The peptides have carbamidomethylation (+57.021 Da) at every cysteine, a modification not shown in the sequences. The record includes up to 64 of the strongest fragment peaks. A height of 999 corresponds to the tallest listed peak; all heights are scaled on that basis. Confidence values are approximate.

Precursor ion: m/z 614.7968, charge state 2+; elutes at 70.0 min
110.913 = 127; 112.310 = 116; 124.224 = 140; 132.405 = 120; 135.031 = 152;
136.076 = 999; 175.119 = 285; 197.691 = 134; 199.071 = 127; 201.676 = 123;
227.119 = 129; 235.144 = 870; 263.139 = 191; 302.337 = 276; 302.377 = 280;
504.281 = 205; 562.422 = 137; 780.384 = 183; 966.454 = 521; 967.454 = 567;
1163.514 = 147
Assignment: VYGEFESLER
Chance of being right: 90%
Modifications: none
Chemical formula: C55H81N13O19
Bonds covered: 4 of 9
From protein: Putative mitochondrial translation system component PET127 (PET127, P32606)
Residues: 421-430
Protein's organism: Saccharomyces cerevisiae
Measured neutral mass: 1227.579 Da
Stretches of unproven order: V1-Y2, G3-E4, F5-E6, S7-E9
Ions assigned: 175.12 y1, 504.28 y4, 780.38 y6, 966.45 y8, 263.14 b2, 235.14 a2, 136.08 immonium Y, 967.45 y8 isotope

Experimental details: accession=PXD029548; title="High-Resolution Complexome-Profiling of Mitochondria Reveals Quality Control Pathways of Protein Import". The sample originates from Saccharomyces cerevisiae. Sample details: material: isolated mitochondria; extract: digitonin-solubilised protein complexes, blue native gel slice; fraction: gel slice 113. Digestion enzyme: trypsin. Mass spectrometer: Orbitrap Exploris 480.